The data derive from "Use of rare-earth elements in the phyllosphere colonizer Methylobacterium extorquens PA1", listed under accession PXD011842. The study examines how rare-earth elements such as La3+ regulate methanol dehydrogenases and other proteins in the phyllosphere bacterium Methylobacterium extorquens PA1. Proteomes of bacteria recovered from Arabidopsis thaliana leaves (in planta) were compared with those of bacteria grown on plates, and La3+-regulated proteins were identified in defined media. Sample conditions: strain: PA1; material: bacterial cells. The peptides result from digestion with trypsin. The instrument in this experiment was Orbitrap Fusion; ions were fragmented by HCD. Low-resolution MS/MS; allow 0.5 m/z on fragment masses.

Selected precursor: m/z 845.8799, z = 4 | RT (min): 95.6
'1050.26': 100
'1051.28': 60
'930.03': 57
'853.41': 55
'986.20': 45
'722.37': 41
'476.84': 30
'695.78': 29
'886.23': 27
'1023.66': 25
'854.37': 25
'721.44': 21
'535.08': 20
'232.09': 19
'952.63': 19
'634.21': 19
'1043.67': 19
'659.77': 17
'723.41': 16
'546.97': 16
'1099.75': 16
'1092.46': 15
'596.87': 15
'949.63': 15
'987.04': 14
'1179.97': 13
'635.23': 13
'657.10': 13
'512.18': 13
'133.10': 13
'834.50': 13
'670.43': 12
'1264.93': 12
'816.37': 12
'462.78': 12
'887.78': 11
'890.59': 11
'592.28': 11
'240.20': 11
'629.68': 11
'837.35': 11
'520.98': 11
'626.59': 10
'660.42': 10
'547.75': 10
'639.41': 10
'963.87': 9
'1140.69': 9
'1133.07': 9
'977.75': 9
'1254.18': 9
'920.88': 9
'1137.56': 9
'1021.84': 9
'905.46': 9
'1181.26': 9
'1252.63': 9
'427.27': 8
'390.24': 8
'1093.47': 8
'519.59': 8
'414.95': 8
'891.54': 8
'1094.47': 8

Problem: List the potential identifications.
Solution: DAHPMAVMVAC[+57.0215]VGALSAFYHDSTDISDESQR
Estimated probability: 0.99
Alternative assignments: nothing close

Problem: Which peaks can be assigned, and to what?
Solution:
y3+: 390.24
y5+: 634.21
y6+: 721.44
y7+: 834.50
y8+: 949.63
y10+: 1137.56
y11+: 1252.63
y15++: 886.23
y17++: 986.20
y18++: 1021.84
y19++: 1050.26
y20++: 1099.75
y21++: 1179.97
y23++: 1264.93
b7+: 722.37
b8+: 853.41
b8++: 427.27
b9+: 952.63
b9++: 476.84
b10+: 1023.66
b11++: 592.28
b13++: 670.43
y7-H2O+: 816.37
b7+ isotope: 723.41
b8+ isotope: 854.37

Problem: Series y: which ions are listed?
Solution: y3, y5, y6, y7, y8, y10, y11, y15, y17, y18, y19, y20, y21 and y23.

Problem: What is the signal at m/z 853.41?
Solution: What appears at m/z 853.41 is b8+, namely the first 8 residues (DAHPMAVM), charge 1+.

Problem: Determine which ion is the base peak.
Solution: The peak at m/z 1050.26 belongs to y19++, i.e. the last 19 residues (GALSAFYHDSTDISDESQR), charge 2+.